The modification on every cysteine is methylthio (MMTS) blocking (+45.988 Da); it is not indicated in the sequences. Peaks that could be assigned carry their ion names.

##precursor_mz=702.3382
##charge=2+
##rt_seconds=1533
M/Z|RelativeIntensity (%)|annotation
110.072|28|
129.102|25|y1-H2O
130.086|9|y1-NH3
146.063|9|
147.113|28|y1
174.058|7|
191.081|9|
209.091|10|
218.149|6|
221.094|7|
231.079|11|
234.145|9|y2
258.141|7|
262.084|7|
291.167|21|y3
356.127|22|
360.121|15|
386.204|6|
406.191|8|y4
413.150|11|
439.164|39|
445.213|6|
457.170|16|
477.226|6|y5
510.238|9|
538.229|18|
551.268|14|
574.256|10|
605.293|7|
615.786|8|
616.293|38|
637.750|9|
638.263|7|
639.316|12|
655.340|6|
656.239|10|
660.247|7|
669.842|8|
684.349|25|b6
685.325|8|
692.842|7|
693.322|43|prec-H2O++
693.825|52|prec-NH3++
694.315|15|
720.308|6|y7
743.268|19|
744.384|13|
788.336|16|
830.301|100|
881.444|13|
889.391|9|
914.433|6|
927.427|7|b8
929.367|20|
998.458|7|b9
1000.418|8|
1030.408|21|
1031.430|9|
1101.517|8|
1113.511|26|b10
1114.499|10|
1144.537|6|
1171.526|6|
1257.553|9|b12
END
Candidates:
1. RPAMLDNEADGSK [99%]
Mods: none | Theoretical neutral mass: 1402.6511 Da | Error: +7.7 ppm | From protein: Ubiquitin carboxyl-terminal hydrolase 7 (Usp7, Q4VSI4)

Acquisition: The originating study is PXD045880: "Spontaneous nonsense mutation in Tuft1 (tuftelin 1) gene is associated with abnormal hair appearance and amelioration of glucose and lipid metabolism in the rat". The specimen is from Rattus norvegicus. The sample: strain: BXH6 recombinant inbred; material: liver; genotype: wild type. Enzyme used for proteolysis: trypsin. Measured on Orbitrap Exploris 480 (HCD).